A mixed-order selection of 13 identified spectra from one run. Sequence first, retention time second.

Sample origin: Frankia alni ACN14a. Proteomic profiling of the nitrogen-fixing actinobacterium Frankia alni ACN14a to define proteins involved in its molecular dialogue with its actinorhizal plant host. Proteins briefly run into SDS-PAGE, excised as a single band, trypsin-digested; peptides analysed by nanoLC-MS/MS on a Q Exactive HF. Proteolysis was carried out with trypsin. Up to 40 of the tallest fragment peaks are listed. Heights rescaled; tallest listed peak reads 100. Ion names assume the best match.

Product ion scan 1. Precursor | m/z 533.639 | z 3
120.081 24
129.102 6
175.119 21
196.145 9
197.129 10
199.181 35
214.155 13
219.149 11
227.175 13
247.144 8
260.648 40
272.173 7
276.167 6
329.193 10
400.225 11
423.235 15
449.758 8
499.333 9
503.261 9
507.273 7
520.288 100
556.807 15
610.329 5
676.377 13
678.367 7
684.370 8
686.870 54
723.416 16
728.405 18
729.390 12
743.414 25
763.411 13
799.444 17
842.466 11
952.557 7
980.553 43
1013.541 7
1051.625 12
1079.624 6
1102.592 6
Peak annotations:
  175.12 y1
  276.17 y2
  423.24 y3
  520.29 y4
  260.65 y4²⁺
  676.38 y6
  763.41 y7
  1102.59 y10
  686.87 y12²⁺
  743.41 y13²⁺
  227.18 b2
  723.42 b6
  980.55 b9
  1079.62 b10
  503.26 y4-NH3
  199.18 a2
  952.56 a9
  1051.63 a10
  197.13 internal VP
  120.08 Imm-F
Sequences that fit:
  LLNRPELSGVPFTR [very high]
Eluted at 43.5 min

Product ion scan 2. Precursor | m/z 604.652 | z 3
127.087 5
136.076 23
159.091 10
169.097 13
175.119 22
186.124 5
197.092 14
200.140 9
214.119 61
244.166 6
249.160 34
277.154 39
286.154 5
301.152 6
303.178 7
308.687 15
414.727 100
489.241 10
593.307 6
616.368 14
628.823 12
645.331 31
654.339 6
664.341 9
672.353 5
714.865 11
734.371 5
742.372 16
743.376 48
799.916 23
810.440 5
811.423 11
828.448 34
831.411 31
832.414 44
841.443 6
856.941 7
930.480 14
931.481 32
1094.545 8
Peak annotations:
  175.12 y1
  616.37 y4
  308.69 y4²⁺
  828.45 y6
  414.73 y6²⁺
  593.31 y9²⁺
  628.82 y10²⁺
  664.34 y11²⁺
  714.87 y12²⁺
  743.38 y13²⁺
  799.92 y14²⁺
  856.94 y15²⁺
  214.12 b2
  810.44 y6-H2O
  811.42 y6-NH3
  734.37 y13-H2O²⁺
  197.09 b2-NH3
  186.12 a2
  286.15 internal WV
  301.15 internal GTAA
  654.34 internal PDWVR
  159.09 Imm-W
Sequences that fit:
  VNIGTAALEDPDWVRR [very high]
Eluted at 47.3 min

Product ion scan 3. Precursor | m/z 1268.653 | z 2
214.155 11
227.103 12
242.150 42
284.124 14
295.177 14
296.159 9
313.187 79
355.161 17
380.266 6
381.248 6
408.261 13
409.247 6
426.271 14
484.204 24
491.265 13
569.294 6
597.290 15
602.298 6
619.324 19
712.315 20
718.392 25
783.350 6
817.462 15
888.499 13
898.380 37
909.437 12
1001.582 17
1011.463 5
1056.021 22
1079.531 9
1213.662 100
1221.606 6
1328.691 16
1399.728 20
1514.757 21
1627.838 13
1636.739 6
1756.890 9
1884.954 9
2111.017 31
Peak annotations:
  491.27 y4
  619.32 y5
  718.39 y6
  817.46 y7
  888.50 y8
  1001.58 y9
  1213.66 y11
  1328.69 y12
  1399.73 y13
  1514.76 y14
  1627.84 y15
  1756.89 y16
  1884.95 y18
  2111.02 y20
  1056.02 y20²⁺
  242.15 b2
  313.19 b3
  426.27 b4
  602.30 y5-NH3
  295.18 b3-H2O
  296.16 b3-NH3
  408.26 b4-H2O
  409.25 b4-NH3
  214.16 a2
  227.10 internal PE
  284.12 internal PEG
  355.16 internal PEGA
  484.20 internal PEGAE
  597.29 internal PEGAEL
Sequences that fit:
  QLALPEGAELDADPDLAVVQC[Carbamidomethyl]LAK [very high]
Eluted at 58.0 min

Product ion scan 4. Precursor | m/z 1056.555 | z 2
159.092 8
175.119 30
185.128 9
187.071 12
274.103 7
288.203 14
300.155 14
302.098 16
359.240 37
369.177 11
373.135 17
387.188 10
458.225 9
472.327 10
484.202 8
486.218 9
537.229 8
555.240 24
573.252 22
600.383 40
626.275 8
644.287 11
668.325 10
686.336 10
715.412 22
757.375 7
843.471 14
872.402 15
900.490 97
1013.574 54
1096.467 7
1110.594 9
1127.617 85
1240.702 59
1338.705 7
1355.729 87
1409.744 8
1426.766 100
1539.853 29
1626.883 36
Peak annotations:
  175.12 y1
  288.20 y2
  359.24 y3
  472.33 y4
  600.38 y5
  715.41 y6
  843.47 y7
  900.49 y8
  1013.57 y9
  1127.62 y10
  1240.70 y11
  1355.73 y12
  1426.77 y13
  1539.85 y14
  1626.88 y15
  185.13 b2
  300.16 b3
  486.22 b5
  573.25 b6
  686.34 b7
  757.38 b8
  872.40 b9
  1110.59 y10-NH3
  1338.71 y12-NH3
  1409.74 y13-NH3
  555.24 b6-H2O
  668.33 b7-H2O
  458.23 a5
  187.07 internal AD
  274.10 internal GES
  302.10 internal DGE
  373.14 internal ADGE
  387.19 internal GESL
Sequences that fit:
  IADGESLADLNLGQDQIALR [very high]
Eluted at 55.4 min

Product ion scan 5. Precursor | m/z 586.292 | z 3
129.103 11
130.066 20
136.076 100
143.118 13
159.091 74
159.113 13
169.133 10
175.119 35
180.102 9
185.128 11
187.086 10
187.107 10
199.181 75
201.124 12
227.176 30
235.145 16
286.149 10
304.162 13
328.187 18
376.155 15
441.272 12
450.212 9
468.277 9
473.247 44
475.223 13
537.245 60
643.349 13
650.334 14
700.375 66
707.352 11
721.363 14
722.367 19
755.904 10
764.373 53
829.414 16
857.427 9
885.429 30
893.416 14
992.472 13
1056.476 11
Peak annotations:
  175.12 y1
  450.21 y3
  537.25 y4
  650.33 y5
  707.35 y6
  764.37 y7
  893.42 y8
  1056.48 y9
  227.18 b2
  441.27 b4
  473.25 y4-CH4SO
  643.35 y6-CH4SO
  700.38 y7-CH4SO
  829.41 y8-CH4SO
  199.18 a2
  201.12 internal IS
  328.19 internal IVD
  376.16 internal DLM[Oxidation]
  475.22 internal VDLM[Oxidation]
  136.08 Imm-Y
Sequences that fit:
  LIVDLM[Oxidation]YEGGISQM[Oxidation]R [very high]
Eluted at 51.2 min

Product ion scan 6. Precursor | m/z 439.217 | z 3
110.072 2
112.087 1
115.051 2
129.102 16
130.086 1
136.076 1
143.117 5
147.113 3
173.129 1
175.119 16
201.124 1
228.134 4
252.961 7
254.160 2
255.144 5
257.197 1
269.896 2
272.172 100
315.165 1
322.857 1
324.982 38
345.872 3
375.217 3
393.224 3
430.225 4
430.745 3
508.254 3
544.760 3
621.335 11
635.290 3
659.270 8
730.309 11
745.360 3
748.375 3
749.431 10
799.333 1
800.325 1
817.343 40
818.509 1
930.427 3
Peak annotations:
  175.12 y1
  272.17 y2
  930.43 y8
  544.76 y10²⁺
  115.05 b2
  228.13 b3
  315.17 b4
  254.16 y2-H2O
  255.14 y2-NH3
  173.13 internal LS-CO
  201.12 internal LS
  112.09 Imm-R-NH3
Sequences that fit:
  GGLSAGRNESDPR [very high]
Eluted at 10.7 min

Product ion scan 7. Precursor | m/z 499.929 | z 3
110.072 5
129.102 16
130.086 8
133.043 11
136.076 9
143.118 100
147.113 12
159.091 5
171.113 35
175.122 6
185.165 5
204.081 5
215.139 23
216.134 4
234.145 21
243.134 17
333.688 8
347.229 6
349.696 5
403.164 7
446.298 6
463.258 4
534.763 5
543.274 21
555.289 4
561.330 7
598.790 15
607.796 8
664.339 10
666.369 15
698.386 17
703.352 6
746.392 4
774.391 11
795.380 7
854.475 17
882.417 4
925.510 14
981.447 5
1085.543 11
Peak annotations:
  147.11 y1
  234.15 y2
  347.23 y3
  446.30 y4
  561.33 y5
  698.39 y6
  349.70 y6²⁺
  854.48 y8
  925.51 y9
  463.26 y9²⁺
  1085.54 y10
  543.27 y10²⁺
  607.80 y11²⁺
  664.34 y12²⁺
  171.11 b2
  129.10 y1-H2O
  130.09 y1-NH3
  216.13 y2-H2O
  215.14 y4-NH3²⁺
  534.76 y10-NH3²⁺
  598.79 y11-H2O²⁺
  143.12 a2
  243.13 internal LE
  403.16 internal LEC[Carbamidomethyl]
  110.07 Imm-H
  133.04 Imm-C(cam)
Sequences that fit:
  AVLEC[Carbamidomethyl]AGVHDVLSK [very high]
Eluted at 35.4 min

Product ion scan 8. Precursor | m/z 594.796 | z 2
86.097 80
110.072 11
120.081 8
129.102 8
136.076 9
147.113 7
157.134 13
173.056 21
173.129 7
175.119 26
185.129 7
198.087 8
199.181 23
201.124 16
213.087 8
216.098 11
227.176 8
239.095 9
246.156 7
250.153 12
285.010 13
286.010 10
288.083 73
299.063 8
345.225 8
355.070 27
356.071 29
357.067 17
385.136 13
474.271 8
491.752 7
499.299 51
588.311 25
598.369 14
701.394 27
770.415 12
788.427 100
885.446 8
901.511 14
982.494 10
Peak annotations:
  175.12 y1
  246.16 y2
  345.23 y3
  474.27 y4
  588.31 y5
  701.39 y6
  788.43 y7
  901.51 y8
  173.06 b2
  288.08 b3
  770.42 y7-H2O
  173.13 internal IS-CO
  201.12 internal IS
  86.10 Imm-L/I
Sequences that fit:
  DGDISLNEVAR [very high]
Eluted at 39.0 min

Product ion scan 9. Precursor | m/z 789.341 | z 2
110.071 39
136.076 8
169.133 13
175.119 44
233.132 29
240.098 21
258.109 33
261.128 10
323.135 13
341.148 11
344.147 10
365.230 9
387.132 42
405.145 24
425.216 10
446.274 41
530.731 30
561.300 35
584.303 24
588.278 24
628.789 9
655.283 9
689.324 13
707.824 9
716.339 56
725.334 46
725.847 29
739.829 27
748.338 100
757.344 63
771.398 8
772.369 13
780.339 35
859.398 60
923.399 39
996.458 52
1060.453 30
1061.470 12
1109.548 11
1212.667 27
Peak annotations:
  175.12 y1
  425.22 y3
  588.28 y4
  689.32 y5
  923.40 y7
  1060.45 y8
  530.73 y8²⁺
  258.11 b2
  405.15 b3
  655.28 b5
  772.37 y6-CH4SO
  859.40 y7-CH4SO
  996.46 y8-CH4SO
  240.10 b2-H2O
  341.15 b3-CH4SO
  387.13 b3-H2O
  757.34 precursor-CH4SO²⁺
  780.34 precursor-H2O²⁺
  110.07 Imm-H
  136.08 Imm-Y
Sequences that fit:
  EQM[Oxidation]LHSM[Oxidation]TYSYR [very high]
Eluted at 19.1 min

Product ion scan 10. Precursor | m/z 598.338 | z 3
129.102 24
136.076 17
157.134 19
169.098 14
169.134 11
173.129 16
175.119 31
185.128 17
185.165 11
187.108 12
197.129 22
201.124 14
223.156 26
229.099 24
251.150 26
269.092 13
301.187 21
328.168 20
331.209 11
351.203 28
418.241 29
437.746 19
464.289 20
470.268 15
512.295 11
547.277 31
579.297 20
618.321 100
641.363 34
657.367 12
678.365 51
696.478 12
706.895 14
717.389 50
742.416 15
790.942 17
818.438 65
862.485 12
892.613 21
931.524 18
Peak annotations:
  175.12 y1
  331.21 y3
  418.24 y4
  618.32 y6
  717.39 y7
  818.44 y8
  931.52 y9
  641.36 y13²⁺
  185.13 b2
  512.30 b5
  862.49 b9
  157.13 a2
  169.10 internal AP
  169.13 internal VP-CO
  173.13 internal TV-CO
  197.13 internal VP
  201.12 internal TV
  229.10 internal PM
  328.17 internal PMV
  351.20 internal VPPG
  464.29 internal PPGVI
  579.30 internal PMVPPG
Sequences that fit:
  LAPMVPPGVITVAESGVR [very high]
Eluted at 55.6 min

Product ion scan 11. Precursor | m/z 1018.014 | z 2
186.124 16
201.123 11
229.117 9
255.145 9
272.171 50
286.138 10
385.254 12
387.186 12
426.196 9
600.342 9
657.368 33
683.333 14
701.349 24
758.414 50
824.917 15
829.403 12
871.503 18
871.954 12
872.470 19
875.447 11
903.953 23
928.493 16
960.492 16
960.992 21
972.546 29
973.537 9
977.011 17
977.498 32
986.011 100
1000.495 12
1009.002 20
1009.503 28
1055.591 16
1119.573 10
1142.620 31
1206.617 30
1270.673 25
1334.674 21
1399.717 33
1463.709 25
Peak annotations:
  272.17 y2
  385.25 y3
  600.34 y6
  657.37 y7
  758.41 y8
  871.50 y9
  972.55 y10
  1119.57 y11
  1206.62 y12
  1334.67 y13
  1463.71 y14
  824.92 y16²⁺
  875.45 y17²⁺
  903.95 y18²⁺
  960.49 y19²⁺
  229.12 b2
  286.14 b3
  387.19 b4
  701.35 b7
  829.40 b8
  255.15 y2-NH3
  1142.62 y12-CH4SO
  1270.67 y13-CH4SO
  1399.72 y14-CH4SO
  871.95 y18-CH4SO²⁺
  928.49 y19-CH4SO²⁺
  426.20 b5-H2O
  683.33 b7-H2O
  201.12 a2
  986.01 precursor-CH4SO²⁺
  1009.00 precursor-H2O²⁺
  1009.50 precursor-NH3²⁺
  186.12 internal GK
  960.99 y19²⁺ 13C
Sequences that fit:
  DLGTGKEQSM[Oxidation]TITGGSALPR [very high]
Eluted at 32.4 min

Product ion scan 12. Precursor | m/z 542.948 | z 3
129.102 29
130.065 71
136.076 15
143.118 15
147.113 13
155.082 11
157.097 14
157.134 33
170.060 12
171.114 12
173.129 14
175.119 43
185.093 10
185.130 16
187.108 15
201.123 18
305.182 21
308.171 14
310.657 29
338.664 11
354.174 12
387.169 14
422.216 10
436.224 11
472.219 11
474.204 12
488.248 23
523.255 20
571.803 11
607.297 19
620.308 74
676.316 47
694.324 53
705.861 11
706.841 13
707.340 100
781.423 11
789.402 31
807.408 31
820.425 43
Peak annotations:
  147.11 y1
  305.18 y3
  436.22 y4
  523.26 y5
  620.31 y6
  310.66 y6²⁺
  707.34 y7
  354.17 y7²⁺
  820.43 y8
  171.11 b2
  308.17 b3
  422.22 b4
  607.30 b6
  694.32 b7
  807.41 b8
  129.10 y1-H2O
  676.32 b7-H2O
  338.66 b7-H2O²⁺
  789.40 b8-H2O
  143.12 a2
  157.10 internal SP-CO
  173.13 internal SL-CO
  185.09 internal SP
  201.12 internal SL
  387.17 internal PSMA
  474.20 internal PSMAS
Sequences that fit:
  AVHNGQSLISPSMASK [very high]
Eluted at 26.4 min

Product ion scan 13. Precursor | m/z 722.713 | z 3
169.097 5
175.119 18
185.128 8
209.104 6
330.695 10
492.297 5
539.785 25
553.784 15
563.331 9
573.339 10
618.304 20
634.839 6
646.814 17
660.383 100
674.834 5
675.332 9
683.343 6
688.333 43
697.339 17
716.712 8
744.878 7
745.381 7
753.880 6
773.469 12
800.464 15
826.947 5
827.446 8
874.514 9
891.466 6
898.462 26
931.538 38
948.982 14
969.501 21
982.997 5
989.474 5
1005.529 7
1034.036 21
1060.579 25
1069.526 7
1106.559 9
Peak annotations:
  175.12 y1
  492.30 y4
  563.33 y5
  660.38 y6
  330.70 y6²⁺
  773.47 y7
  874.51 y8
  931.54 y9
  1060.58 y10
  634.84 y12²⁺
  826.95 y15²⁺
  891.47 y16²⁺
  948.98 y17²⁺
  1005.53 y18²⁺
  1034.04 y19²⁺
  898.46 b8
  969.50 b9
  1106.56 b10
  553.78 b10²⁺
  618.30 b11²⁺
  646.81 b12²⁺
  697.34 b13²⁺
  753.88 b14²⁺
  683.34 y13-H2O²⁺
  688.33 b13-H2O²⁺
  744.88 b14-H2O²⁺
  716.71 precursor-H2O³⁺
  169.10 internal PA
  185.13 internal AL
  209.10 internal AH
  745.38 b14-H2O²⁺ 13C
  827.45 y15²⁺ 13C
Sequences that fit:
  VGLDELRDAHEGTLPALFGR [very high]
Eluted at 52.9 min